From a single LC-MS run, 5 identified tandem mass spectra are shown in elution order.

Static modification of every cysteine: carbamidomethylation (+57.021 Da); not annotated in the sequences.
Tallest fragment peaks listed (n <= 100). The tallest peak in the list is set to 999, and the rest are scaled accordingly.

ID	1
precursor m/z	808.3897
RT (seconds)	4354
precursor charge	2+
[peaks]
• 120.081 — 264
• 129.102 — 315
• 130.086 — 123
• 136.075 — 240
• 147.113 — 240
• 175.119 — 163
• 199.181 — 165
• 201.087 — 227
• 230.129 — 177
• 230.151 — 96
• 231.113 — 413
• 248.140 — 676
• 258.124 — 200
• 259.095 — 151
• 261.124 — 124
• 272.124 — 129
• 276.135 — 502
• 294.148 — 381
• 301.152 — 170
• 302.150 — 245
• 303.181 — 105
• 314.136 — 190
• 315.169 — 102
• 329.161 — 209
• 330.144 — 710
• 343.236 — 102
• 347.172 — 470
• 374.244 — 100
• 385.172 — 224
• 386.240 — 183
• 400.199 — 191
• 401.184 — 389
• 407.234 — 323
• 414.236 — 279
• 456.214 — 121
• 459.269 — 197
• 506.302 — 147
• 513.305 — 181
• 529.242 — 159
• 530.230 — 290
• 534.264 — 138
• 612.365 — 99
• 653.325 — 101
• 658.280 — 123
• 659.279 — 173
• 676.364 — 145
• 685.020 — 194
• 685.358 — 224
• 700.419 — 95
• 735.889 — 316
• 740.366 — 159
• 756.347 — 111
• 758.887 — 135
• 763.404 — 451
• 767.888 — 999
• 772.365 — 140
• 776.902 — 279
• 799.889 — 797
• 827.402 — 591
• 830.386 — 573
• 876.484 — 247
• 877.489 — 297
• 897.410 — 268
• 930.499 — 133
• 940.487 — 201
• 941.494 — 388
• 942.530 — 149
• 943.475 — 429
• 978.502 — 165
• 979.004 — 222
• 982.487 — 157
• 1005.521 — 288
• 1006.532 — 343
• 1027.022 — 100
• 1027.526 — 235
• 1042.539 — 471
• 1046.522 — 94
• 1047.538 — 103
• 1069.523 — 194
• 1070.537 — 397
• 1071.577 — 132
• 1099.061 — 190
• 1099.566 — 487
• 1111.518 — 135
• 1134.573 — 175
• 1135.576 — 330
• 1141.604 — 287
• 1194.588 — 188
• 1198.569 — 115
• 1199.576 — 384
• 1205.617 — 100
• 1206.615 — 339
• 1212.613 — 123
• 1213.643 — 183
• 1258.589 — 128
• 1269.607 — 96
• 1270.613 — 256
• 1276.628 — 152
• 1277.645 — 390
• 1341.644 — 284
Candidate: QFAAEEISSM[Oxidation]VLM[Oxidation]K
Conf.: confident, 99%
Alternatives: none
Modified residues: oxidation on M10 and oxidation on M13 | Monoisotopic mass: 1614.7633 Da | Mass error: +0.9 ppm | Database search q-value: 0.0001
What each peak is:
120.081,F immonium
129.102,y1-H2O
130.086,y1-NH3
147.113,y1
230.151,y2-CH4SO
248.140,a2
258.124,b2-H2O
272.124,int(AAE)
276.135,b2
294.148,y2
329.161,b3-H2O
330.144,b3-NH3
343.236,y3-CH4SO
347.172,b3
400.199,b4-H2O
401.184,b4-NH3
407.234,y3
506.302,y4
529.242,b5-H2O
530.230,b5-NH3
658.280,b6-H2O
740.366,y6
763.404,y7-CH4SO
827.402,y7
876.484,y8-CH4SO
940.487,y8
1069.523,y9
1134.573,y10-CH4SO
1198.569,y10
1205.617,y11-CH4SO
1269.607,y11

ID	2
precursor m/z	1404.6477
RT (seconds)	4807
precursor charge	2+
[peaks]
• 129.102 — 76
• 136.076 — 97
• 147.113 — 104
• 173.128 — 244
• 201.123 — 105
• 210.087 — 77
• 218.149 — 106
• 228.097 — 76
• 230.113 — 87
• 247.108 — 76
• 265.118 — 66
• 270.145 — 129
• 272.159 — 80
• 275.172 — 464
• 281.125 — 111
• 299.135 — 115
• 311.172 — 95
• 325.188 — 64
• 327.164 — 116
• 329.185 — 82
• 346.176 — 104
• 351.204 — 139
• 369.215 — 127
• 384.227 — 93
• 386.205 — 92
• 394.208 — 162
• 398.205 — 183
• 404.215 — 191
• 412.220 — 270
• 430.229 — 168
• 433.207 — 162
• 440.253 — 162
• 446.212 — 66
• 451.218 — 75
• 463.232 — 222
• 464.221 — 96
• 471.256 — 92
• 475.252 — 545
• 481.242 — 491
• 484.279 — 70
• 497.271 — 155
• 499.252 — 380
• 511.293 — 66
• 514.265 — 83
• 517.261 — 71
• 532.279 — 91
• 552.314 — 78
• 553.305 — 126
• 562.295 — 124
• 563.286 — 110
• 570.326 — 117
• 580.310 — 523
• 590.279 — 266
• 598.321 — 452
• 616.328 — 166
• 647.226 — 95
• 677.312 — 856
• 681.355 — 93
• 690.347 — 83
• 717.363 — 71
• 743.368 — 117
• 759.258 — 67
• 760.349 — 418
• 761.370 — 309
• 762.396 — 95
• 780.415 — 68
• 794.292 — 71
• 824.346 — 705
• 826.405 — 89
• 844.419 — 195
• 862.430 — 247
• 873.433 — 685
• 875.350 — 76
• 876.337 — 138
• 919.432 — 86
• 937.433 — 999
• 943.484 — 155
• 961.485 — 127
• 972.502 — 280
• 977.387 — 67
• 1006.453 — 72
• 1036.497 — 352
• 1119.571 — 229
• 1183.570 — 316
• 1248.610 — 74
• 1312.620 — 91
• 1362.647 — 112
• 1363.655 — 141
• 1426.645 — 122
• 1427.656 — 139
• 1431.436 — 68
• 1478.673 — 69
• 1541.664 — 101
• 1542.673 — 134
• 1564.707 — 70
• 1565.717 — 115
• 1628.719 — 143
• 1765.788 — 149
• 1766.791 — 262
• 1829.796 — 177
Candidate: SLAGTSVYTVSNSDNEFVLM[Oxidation]SDAEGAK
Conf.: confident, 99%
Alternatives: none
Modified residues: oxidation on M20 | Monoisotopic mass: 2807.2807 Da | Mass error: +0.0 ppm | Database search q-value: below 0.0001 | Taxon: Pisum sativum
What each peak is:
129.102,y1-H2O
136.076,Y immonium
147.113,y1
173.128,a2
201.123,b2
218.149,y2
230.113,int(AGT)
247.108,int(YT-H2O)
265.118,int(YT)
272.159,b3
275.172,y3
311.172,b4-H2O
329.185,b4
386.205,y4-H2O
404.215,y4
412.220,b5-H2O
430.229,b5
451.218,int(TSVY)
475.252,y5
499.252,b6-H2O
517.261,b6
590.279,y6
598.321,b7-H2O
616.328,b7
677.312,y7
760.349,y8-CH4SO
824.346,y8
862.430,b9-H2O
873.433,y9-CH4SO
919.432,y9-H2O
937.433,y9
961.485,b10-H2O
972.502,y10-CH4SO
1006.453,y19-H2O++
1036.497,y10
1119.571,y11-CH4SO
1183.570,y11
1248.610,y12-CH4SO
1312.620,y12
1362.647,y13-CH4SO
1363.655,y13-CH4SO iso1
1426.645,y13
1427.656,y13 iso1
1478.673,b15-H2O
1541.664,y14
1542.673,y14 iso1
1564.707,y15-CH4SO
1565.717,y15-CH4SO iso1
1628.719,y15
1765.788,y17-CH4SO
1766.791,y17-CH4SO iso1
1829.796,y17

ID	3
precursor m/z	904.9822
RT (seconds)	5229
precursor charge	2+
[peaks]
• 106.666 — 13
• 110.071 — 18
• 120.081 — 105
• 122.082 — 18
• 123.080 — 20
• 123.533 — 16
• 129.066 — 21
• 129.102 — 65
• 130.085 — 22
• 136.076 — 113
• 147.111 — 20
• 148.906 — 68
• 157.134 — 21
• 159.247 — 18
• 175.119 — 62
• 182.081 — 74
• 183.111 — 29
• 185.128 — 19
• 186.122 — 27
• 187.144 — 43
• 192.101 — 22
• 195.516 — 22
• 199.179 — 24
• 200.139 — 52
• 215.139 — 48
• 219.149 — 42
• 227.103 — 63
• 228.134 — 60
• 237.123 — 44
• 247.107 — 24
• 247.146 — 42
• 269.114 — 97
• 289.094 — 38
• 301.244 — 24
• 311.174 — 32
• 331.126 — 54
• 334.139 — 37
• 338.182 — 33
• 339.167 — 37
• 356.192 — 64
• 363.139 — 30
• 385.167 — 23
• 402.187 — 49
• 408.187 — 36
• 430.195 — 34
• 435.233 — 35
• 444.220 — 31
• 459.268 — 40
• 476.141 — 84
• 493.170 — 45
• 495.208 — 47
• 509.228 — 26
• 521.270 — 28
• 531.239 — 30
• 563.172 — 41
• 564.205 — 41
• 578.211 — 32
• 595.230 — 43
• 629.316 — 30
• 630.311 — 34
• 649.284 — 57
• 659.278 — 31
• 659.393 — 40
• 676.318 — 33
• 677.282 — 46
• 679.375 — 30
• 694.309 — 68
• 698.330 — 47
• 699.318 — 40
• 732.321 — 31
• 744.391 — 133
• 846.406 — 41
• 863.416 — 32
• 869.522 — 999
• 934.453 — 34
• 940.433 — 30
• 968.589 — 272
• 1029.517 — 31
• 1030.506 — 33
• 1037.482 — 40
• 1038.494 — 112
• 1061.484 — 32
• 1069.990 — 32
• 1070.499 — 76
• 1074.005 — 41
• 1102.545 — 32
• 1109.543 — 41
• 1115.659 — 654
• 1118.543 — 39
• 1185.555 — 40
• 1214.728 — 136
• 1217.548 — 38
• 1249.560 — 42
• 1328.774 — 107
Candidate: YTSENVFVPLTVGGGIR
Conf.: confident, 99%
Alternatives: none
Modified residues: none | Monoisotopic mass: 1807.9468 Da | Mass error: +1.7 ppm | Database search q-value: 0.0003 | Taxon: Pisum sativum
What each peak is:
120.081,F immonium
136.076,Y immonium
175.119,y1
187.144,int(LT-CO)
215.139,int(LT)
219.149,int(VF-CO)
228.134,int(GGI)
237.123,a2
247.107,b2-H2O
247.146,int(VF)
331.126,int(SEN)
334.139,b3-H2O
430.195,int(SENV)
459.268,y5
578.211,b5-NH3
595.230,b5
659.393,y7
677.282,b6-NH3
694.309,b6
869.522,y9
940.433,b8
968.589,y10
1037.482,b9
1115.659,y11
1214.728,y12
1328.774,y13

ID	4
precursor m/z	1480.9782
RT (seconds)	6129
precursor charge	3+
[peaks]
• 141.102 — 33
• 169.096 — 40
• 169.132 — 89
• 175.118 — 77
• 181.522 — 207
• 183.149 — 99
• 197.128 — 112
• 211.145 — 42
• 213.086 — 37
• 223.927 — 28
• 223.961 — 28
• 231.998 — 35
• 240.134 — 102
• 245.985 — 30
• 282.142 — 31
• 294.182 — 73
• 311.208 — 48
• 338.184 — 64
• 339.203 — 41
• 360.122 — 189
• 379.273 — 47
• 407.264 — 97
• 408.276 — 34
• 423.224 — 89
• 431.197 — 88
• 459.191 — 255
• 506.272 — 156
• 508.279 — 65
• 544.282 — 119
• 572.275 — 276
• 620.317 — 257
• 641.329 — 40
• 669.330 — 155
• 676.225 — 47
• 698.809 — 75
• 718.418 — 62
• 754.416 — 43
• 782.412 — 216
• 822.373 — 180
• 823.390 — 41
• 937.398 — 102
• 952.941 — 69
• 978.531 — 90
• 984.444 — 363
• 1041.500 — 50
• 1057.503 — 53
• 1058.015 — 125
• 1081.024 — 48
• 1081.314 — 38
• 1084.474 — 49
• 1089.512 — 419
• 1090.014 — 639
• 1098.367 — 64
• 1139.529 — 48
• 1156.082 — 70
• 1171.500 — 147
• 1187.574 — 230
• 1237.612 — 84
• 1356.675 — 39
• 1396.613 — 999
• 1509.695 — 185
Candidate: NGENDYM[Oxidation]EEDEENGSPAAVPVPLPDM[Oxidation]VLPQSFDSDNPAYR
Conf.: probable, 90%
Alternatives: none
Modified residues: oxidation on M7 and oxidation on M26 | Monoisotopic mass: 4439.8958 Da | Mass error: +3.8 ppm | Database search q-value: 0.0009
What each peak is:
141.102,int(PA-CO)
169.096,int(PA)
169.132,int(VP-CO)
175.118,y1
183.149,int(PL-CO)
197.128,int(VP)
211.145,int(PL)
213.086,int(PD)
240.134,int(PAA)
294.182,int(PVP)
338.184,y2
339.203,int(LPQ)
360.122,int(PDM[Oxidation])
407.264,int(PVPL)
423.224,int(PLPD)
459.191,int(PDM[Oxidation]V)
506.272,y4
572.275,int(PDM[Oxidation]VL)
620.317,y5
669.330,int(PLPDM[Oxidation]V)
676.225,b6-NH3
698.809,y12++
822.373,y7
937.398,y8
984.444,y17++
1084.474,y9
1089.512,y19++
1090.014,y19++ iso1
1098.367,b9
1171.500,y10
1187.574,y21++
1356.675,y25++
1396.613,y12
1509.695,y13

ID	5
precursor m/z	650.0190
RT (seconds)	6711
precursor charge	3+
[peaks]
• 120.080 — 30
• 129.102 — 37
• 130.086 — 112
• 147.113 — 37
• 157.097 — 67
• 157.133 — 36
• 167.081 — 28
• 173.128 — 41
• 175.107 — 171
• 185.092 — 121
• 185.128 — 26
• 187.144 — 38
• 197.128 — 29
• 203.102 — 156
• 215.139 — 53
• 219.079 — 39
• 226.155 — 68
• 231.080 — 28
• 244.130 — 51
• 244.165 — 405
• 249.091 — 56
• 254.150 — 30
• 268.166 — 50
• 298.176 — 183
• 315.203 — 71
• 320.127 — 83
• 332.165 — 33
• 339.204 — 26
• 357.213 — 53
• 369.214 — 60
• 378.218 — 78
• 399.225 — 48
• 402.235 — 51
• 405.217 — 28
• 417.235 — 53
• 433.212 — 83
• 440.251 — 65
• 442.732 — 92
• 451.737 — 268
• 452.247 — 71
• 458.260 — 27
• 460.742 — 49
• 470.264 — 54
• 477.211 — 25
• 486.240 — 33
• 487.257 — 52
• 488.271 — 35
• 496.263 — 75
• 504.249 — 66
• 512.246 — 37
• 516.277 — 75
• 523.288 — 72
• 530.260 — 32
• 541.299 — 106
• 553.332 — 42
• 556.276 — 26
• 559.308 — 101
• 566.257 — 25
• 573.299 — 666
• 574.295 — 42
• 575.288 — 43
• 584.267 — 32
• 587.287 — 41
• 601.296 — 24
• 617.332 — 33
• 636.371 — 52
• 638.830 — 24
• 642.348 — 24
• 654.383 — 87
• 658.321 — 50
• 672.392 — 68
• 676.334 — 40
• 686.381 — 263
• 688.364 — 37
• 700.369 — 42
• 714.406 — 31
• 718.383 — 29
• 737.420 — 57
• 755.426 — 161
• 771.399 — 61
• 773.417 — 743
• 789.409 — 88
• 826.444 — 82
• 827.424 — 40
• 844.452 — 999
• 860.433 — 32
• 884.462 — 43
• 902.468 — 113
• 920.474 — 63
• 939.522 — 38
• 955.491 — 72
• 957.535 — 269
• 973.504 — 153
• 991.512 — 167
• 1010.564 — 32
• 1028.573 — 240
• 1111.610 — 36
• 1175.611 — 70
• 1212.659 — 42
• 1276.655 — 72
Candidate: TTLTAALTM[Oxidation]ALASLGNSAPK
Conf.: confident, 99%
Alternatives: none
Modified residues: oxidation on M9 | Monoisotopic mass: 1947.0347 Da | Mass error: +0.3 ppm | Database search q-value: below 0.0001 | Taxon: Pisum sativum
What each peak is:
129.102,y1-H2O
130.086,y1-NH3
147.113,y1
157.133,int(AL-CO)
175.107,a2
185.092,b2-H2O
185.128,int(AL)
187.144,int(TL-CO)
197.128,int(TL-H2O)
203.102,b2
215.139,int(TL)
219.079,int(M[Oxidation]A)
226.155,y2-H2O
231.080,int(TM[Oxidation]-H2O)
244.130,int(TAA)
244.165,y2
249.091,int(TM[Oxidation])
298.176,b3-H2O
315.203,y3
320.127,int(TM[Oxidation]A)
332.165,int(M[Oxidation]AL)
357.213,int(LTAA)
399.225,b4-H2O
402.235,y4
417.235,b4
433.212,int(ALTM[Oxidation])
470.264,b5-H2O
488.271,b5
516.277,y5
541.299,b6-H2O
556.276,y6-NH3
559.308,b6
573.299,y6
638.830,y13++
654.383,b7-H2O
672.392,b7
686.381,y7
755.426,b8-H2O
773.417,y8
826.444,y9-H2O
827.424,y9-NH3
844.452,y9
902.468,b9-H2O
920.474,b9
939.522,y10-H2O
957.535,y10
973.504,b10-H2O
991.512,b10
1010.564,y11-H2O
1028.573,y11
1111.610,y12-CH4SO
1212.659,y13-CH4SO
1276.655,y13

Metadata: Organism of origin: Lathyrus oleraceus. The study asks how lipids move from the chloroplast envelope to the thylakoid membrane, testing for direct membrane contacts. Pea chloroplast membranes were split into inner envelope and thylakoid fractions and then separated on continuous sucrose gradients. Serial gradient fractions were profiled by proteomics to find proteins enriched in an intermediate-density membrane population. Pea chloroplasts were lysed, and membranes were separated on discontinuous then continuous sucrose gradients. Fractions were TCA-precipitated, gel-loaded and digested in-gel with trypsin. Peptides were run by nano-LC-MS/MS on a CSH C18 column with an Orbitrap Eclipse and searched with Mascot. Recorded for this sample: material: chloroplast membrane fraction; extract: sucrose gradient membrane fraction, in-gel tryptic digest. Cleavage enzyme: trypsin. The measurements were made on Orbitrap Eclipse.